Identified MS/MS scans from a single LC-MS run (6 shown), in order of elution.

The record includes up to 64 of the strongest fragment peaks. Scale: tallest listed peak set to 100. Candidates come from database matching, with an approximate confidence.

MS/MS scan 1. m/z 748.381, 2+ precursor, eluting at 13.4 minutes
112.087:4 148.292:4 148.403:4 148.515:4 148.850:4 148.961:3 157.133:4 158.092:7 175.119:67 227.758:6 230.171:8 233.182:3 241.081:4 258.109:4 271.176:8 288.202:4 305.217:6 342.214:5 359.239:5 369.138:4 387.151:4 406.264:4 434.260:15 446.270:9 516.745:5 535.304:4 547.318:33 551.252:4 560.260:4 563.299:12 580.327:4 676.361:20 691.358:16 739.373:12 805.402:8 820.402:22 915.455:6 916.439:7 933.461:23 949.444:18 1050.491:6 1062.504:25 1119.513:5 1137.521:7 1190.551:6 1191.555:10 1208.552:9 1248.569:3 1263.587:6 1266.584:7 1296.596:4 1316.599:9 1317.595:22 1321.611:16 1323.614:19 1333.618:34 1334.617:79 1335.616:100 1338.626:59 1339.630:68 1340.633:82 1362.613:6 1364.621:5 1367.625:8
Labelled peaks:
175.119,y1+
547.318,y5+
1062.504,y9+
933.461,y8+
820.402,b4+
676.361,y6+
949.444,b5+
691.358,b3+
434.260,b1+
563.299,b2+
739.373,precursor-H2O++
1208.552,b8+
446.270,y4+
805.402,y7+
271.176,y2-NH3+
916.439,y8-NH3+
158.092,y1-NH3+
1137.521,b7+
1190.551,b8-H2O+
1050.491,b6+
915.455,y8-H2O+
1119.513,b7-H2O+
342.214,y3-NH3+
359.239,y3+
387.151,int. EQE
535.304,a2+
112.087,Imm-R-NH3
369.138,int. EQE-H2O
288.202,y2+
406.264,a1+
Peptide call: [TMTpro]-EEQEETSAIR - 0.99
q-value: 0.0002; Protein: Protein transport protein Sec24D (SEC24D, O94855)

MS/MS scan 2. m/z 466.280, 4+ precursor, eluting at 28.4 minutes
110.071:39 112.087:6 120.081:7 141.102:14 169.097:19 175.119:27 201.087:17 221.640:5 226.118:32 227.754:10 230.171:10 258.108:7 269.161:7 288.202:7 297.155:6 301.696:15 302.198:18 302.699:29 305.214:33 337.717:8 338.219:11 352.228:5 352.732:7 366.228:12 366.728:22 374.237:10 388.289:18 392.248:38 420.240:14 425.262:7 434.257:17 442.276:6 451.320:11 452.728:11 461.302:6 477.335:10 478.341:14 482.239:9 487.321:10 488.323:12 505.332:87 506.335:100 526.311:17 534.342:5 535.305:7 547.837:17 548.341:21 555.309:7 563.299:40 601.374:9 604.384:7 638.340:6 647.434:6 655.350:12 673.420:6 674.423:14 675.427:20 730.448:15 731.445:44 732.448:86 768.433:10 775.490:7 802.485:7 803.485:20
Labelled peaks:
563.299,b2+
110.071,Imm-H
305.214,whole tag
175.119,y1+
548.341,b4++ 13C
434.257,b1+
547.837,b4++
526.311,y4+
655.350,y5+
768.433,y6+
425.262,y3+
535.305,a2+
288.202,y2+
604.384,b5++
112.087,Imm-R-NH3
Peptide call: [TMTpro]-EEVK[TMTpro]LETHIR - 0.99
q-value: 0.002; Protein: Insulin-like growth factor 2 mRNA-binding protein 1 (IGF2BP1, Q9NZI8)

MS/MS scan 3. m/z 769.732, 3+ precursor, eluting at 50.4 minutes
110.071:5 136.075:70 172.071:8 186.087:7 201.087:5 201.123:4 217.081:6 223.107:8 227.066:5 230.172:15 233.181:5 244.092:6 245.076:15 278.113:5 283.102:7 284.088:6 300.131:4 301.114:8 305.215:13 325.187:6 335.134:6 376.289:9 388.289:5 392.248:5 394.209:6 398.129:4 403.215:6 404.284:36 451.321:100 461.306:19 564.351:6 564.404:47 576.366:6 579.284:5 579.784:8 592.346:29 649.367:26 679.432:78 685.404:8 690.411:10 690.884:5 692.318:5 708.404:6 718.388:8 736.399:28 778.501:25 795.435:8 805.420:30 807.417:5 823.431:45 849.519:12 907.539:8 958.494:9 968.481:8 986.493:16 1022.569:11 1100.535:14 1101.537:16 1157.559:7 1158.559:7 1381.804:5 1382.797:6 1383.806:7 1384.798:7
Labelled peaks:
451.321,y1+
679.432,y3+
136.075,Imm-Y
564.404,y2+
823.431,b6+
404.284,b1+
805.420,b6-H2O+
592.346,b3+
736.399,b5+
649.367,b4+
778.501,y4+
461.306,b2+
1101.537,b8+ 13C
986.493,b7+
245.076,int. DE
1100.535,b8+
305.215,whole tag
1022.569,y6+
376.289,a1+
958.494,a7+
795.435,a6+
718.388,b5-H2O+
172.071,int. NG
907.539,y5+
968.481,b7-H2O+
301.114,int. GQD
186.087,int. GQ
1158.559,b9+ 13C
1157.559,b9+
564.351,a3+
335.134,int. YNG
244.092,int. QD
708.404,a5+
217.081,int. DE-CO
278.113,int. YN
227.066,int. DE-H2O
300.131,int. NGQ
Peptide call: [TMTpro]-VGMGSSYNGQDEVDIK[TMTpro] - 0.99
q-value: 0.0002; Protein: Alpha-ketoglutarate-dependent dioxygenase FTO (FTO, Q9C0B1)

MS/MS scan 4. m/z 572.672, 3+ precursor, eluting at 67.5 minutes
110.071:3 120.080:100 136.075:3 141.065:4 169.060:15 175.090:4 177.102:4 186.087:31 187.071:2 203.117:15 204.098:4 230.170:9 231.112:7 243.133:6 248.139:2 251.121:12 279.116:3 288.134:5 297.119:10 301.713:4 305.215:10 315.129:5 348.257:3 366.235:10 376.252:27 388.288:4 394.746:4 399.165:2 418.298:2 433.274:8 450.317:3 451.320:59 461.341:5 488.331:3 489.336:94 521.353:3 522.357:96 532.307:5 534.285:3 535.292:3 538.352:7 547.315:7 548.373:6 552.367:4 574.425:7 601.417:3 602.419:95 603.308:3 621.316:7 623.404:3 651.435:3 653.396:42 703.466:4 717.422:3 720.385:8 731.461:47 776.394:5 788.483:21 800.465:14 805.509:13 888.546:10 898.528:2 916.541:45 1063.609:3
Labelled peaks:
120.080,Imm-F
522.357,y2+
602.419,b3+
489.336,b2+
451.320,y1+
731.461,b4+
916.541,b6+
653.396,y3+
186.087,int. GQ
376.252,b1+
788.483,b5+
169.060,int. EG-H2O
800.465,y4+
251.121,int. FM-CO
305.215,whole tag
888.546,a6+
297.119,int. EGQ-H2O
574.425,a3+
243.133,int. IE
315.129,int. EGQ
461.341,a2+
703.466,a4+
1063.609,b7+
348.257,a1+
279.116,int. FM
187.071,int. EG
898.528,b6-H2O+
Peptide call: [TMTpro]-ALIEGQFMAK[TMTpro] - 0.99
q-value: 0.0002; Protein: Xylulose kinase (XYLB, O75191)

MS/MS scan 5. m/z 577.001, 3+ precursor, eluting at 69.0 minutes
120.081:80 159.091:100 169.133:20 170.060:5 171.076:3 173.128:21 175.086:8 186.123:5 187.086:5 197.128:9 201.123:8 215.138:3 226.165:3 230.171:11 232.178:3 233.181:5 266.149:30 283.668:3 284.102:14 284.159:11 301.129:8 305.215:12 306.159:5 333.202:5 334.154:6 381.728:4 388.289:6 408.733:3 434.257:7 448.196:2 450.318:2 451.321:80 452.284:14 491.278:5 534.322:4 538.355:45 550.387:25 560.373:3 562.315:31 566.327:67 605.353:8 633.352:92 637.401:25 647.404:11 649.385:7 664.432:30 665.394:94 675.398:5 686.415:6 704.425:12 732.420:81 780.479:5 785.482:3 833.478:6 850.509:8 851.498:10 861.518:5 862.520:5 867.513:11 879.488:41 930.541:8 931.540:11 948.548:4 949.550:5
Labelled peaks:
159.091,Imm-W
633.352,b4+
732.420,b5+
120.081,Imm-F
451.321,y1+
879.488,b6+
562.315,b3+
664.432,y3+
550.387,y2+
704.425,a5+
305.215,whole tag
647.404,y3-NH3+
851.498,a6+
850.509,y4+
605.353,a4+
301.129,int. WN
434.257,b1+
833.478,y4-NH3+
334.154,int. FW
491.278,b2+
306.159,int. FW-CO
534.322,a3+
226.165,y1++
448.196,int. FWN
Peptide call: [TMTpro]-EGAAVFWNVK[TMTpro] - 0.99
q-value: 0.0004; Protein: Required for meiotic nuclear division protein 1 homolog (RMND1, Q9NWS8)
Another precursor seems to contribute: [TMTpro]-FNVPVSLESK[TMTpro] (3+), giving y2+ 538.355, b2+ 566.327, b3+ 665.394, y4+ 780.479, b5+ 861.518, y5+ 867.513, b6+ 948.548

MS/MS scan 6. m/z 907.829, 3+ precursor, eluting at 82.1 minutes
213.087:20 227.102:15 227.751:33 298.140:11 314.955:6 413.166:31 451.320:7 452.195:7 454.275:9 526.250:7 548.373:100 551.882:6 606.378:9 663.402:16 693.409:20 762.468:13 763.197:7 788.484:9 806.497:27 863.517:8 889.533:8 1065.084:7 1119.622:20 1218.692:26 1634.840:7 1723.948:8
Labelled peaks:
548.373,y2+
413.166,int. PEAD
806.497,b5+
1218.692,b9+
1119.622,b8+
213.087,int. PD
693.409,b4+
663.402,y3+
227.102,int. PE
762.468,y4+
298.140,int. PEA
788.484,b5-H2O+
606.378,b3+
889.533,b6-H2O+
526.250,int. PEADL
451.320,y1+
Peptide call: [TMTpro]-TSLSLTPDVPEADLSEVDPK[TMTpro] - 0.90
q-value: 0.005; Protein: SWI/SNF-related matrix-associated actin-dependent regulator of chromatin subfamily A-like protein 1 (SMARCAL1, Q9NZC9)

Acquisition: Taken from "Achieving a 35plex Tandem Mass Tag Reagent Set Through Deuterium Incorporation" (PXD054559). Sample: Homo sapiens. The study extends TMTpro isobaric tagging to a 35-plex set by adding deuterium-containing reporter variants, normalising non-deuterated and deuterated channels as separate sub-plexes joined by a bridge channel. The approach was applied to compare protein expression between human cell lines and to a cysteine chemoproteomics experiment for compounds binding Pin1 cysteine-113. The sample: material: cells. Cleaved with trypsin. Fragmentation mode: HCD.